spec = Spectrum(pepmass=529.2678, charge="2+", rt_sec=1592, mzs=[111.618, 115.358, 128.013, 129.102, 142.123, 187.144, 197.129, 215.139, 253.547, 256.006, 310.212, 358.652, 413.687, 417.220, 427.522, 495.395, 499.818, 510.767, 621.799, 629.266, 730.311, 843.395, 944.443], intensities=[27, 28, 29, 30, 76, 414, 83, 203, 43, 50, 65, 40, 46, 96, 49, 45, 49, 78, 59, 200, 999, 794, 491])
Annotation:
- 629.266: y5
- 730.311: y6 +T
- 843.395: y7 +I
- 944.443: y8 +T
- 215.139: b2 +IT
- 413.687: y7-17^2
- 197.129: b2-18
- 310.212: b3-18
- 187.144: a2
Hits:
1) ITITYRGSM[Oxidation]: good
Precursor error: -6.0 ppm
Cleavages seen: 4 of 8
Observed mass: 1056.521 Da
Residues the ladder does not order: Y5-M9

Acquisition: This one is from Homo sapiens. Fragmented by HCD.